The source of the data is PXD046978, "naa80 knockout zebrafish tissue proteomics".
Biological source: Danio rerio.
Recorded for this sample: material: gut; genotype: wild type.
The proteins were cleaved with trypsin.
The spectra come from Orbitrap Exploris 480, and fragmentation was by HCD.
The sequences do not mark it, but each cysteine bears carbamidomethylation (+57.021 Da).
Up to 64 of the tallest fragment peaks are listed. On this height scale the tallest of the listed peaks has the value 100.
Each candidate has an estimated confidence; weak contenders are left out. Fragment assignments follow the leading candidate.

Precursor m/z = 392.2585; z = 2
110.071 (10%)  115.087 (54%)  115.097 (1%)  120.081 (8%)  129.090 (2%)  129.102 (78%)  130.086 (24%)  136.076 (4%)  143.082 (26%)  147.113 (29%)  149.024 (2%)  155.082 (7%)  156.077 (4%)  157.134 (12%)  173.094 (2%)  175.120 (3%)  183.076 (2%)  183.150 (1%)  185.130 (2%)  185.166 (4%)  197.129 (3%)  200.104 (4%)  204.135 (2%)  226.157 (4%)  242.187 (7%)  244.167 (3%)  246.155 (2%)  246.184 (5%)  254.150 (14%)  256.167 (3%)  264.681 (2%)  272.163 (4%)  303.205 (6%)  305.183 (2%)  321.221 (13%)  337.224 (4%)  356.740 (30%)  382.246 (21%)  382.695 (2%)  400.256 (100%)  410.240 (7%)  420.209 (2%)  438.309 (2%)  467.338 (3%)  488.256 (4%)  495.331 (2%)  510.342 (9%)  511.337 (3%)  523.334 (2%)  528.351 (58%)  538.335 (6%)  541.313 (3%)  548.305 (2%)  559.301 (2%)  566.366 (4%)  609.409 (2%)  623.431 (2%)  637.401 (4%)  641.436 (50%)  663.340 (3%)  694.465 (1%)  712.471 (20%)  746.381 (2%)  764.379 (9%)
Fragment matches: y4 at 400.256, y1-H2O at 129.102, y5 at 528.351, a2 at 115.087, y6 at 641.436, y7 2+ at 356.740, y1 at 147.113, b2 at 143.082, y1-NH3 at 130.086, y4-H2O at 382.246, y7 at 712.471, internal PGV at 254.150, y6 2+ at 321.221, internal AI-CO at 157.134, a6 at 510.342, internal IK at 242.187, internal PG at 155.082, y3 at 303.205, b6 at 538.335, y2 at 246.184, b7 at 637.401, internal KP at 226.157, b3 at 256.167, y5 2+ at 264.681, internal AI at 185.130, a7 at 609.409
Possible peptides:
#1 AAIKPGVK [firm]
Formula: C36H66N10O9
Calculated mass: 782.5014 Da
Intensity explained: 83%
Bonds covered: 7 of 7
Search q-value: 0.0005
Source protein: Xaa-Pro dipeptidase (pepd, Q7SXT5)
Position in protein: 319-326
Precursor neutral mass: 782.502 Da